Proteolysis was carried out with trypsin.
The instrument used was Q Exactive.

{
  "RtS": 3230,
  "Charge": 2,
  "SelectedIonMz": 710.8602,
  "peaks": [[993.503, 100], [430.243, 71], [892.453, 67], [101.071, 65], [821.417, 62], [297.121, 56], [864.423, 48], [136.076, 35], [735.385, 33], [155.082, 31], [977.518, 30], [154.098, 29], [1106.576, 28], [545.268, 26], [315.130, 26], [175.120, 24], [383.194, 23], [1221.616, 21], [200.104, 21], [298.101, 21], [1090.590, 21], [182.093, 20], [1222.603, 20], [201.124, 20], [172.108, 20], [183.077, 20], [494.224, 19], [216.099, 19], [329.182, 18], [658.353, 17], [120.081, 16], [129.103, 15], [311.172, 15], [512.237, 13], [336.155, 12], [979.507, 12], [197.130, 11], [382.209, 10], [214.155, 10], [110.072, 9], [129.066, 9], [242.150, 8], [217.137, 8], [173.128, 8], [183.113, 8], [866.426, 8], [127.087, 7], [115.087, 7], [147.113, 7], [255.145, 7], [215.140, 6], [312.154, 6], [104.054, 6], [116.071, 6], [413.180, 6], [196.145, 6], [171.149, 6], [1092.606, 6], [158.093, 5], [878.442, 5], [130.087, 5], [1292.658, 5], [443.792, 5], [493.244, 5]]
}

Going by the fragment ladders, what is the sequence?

The precursor has m/z 710.8602 and charge 2+, which gives a neutral mass of 1419.706 Da.

From the C-terminus, the y series, with water plus one proton (19.018) as its origin:
y1 116.071: +97.053 = P
y(n) 430.243: +314.172 = a gap that may be K + W (this step gives no order)
y(n) 545.268: +115.025 = D
y(n) 658.353: +113.085 = L/I
y(n) 821.417: +163.064 = Y
y(n) 892.453: +71.036 = A
y(n) 993.503: +101.050 = T
y(n) 1106.576: +113.073 = L/I
y(n) 1221.616: +115.040 = D
y(n) 1292.658: +71.042 = A
Final y -> MH+: 128.06 = Q

b series from the N-terminal end, starting value H+ (1.007):
b2 200.104: +199.097 = a gap that may be A + Q (this step gives no order)
b3 315.130: +115.026 = D

Result: QADLTAYLD[gap 314.172]P, incomplete where a mass is shown. L stands for leucine or isoleucine, which have the same mass.

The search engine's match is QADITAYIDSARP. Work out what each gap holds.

The gap of 314.172 is SAR, calculated 314.170.
Calculated mass 1419.699 Da; observed 1419.706 Da.

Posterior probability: 0.99
Fragment matches: y9 = 993.50; y4 = 430.24; y8 = 892.45; a1 = 101.07; y7 = 821.42; b3-H2O = 297.12; immonium Y = 136.08; y10 = 1106.58; y5 = 545.27; b3 = 315.13; y11 = 1221.62; b2 = 200.10; b3-NH3 = 298.10; b2-H2O = 182.09; a2 = 172.11; b2-NH3 = 183.08; y6 = 658.35; b5-NH3 = 512.24; internal-TAY = 336.16; internal-IT-H2O = 197.13; y2-NH3 = 255.15; internal-IT = 215.14; y1 = 116.07; y12 = 1292.66